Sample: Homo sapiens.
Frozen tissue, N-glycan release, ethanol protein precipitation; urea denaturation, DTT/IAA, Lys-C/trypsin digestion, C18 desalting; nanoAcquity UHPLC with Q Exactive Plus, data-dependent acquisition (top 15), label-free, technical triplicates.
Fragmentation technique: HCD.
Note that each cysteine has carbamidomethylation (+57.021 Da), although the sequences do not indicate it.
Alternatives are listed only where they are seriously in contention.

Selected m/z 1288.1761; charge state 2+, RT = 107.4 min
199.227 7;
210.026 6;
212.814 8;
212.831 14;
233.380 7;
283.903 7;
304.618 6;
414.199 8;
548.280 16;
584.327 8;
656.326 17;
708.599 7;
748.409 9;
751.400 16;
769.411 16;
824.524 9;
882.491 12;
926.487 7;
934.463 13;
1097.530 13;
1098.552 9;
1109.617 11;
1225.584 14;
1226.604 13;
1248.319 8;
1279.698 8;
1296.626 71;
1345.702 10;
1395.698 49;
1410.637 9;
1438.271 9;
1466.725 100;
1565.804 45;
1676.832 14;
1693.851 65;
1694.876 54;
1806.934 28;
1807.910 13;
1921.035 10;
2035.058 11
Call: LEIGQDLIQVAVAQYADTVRPEF 99%
Modifications: none; Elemental formula: C116H183N29O37; Explained intensity: 70%; Backbone bonds with an ion: 13 of 22; Organism: Homo sapiens; Precursor neutral mass: 2574.338 Da
Fragment matches:
mz,ion
548.280,y4
748.409,y6
934.463,y8
1097.530,y9
1225.584,y10
1296.626,y11
1395.698,y12
1466.725,y13
1565.804,y14
1693.851,y15
1806.934,y16
2035.058,y18
656.326,b6
769.411,b7
882.491,b8
1109.617,b10
1676.832,y15-NH3
751.400,b7-H2O
414.199,int. IGQD